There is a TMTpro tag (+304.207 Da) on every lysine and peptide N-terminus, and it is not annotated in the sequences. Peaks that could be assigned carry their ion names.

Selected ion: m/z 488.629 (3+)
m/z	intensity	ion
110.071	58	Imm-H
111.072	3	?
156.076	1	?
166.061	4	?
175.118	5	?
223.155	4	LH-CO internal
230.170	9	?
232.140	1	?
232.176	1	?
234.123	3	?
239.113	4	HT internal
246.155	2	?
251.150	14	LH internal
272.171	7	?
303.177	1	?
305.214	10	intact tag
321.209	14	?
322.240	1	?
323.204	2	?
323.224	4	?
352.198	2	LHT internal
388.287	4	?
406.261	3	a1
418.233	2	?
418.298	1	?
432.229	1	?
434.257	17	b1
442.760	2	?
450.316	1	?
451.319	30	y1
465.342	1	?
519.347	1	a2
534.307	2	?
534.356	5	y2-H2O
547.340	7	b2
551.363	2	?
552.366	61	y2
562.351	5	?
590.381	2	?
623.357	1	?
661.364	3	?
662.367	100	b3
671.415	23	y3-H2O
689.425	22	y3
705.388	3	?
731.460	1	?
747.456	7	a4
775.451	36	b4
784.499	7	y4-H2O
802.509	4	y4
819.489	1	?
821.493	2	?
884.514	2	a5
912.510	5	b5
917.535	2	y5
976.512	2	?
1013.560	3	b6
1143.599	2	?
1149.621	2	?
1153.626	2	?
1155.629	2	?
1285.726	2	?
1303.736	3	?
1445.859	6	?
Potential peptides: {"EIDLHTK": 0.99}
Monoisotopic mass: 1462.8641 Da | Share of listed intensity explained: 78% | Backbone bonds with an ion: 6 of 6 | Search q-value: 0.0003 | Precursor neutral mass: 1462.865 Da

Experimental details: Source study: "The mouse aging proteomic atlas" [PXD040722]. The material is from Mus musculus. Proteins were cut into peptides with trypsin. The peptides were measured on Orbitrap Fusion Lumos.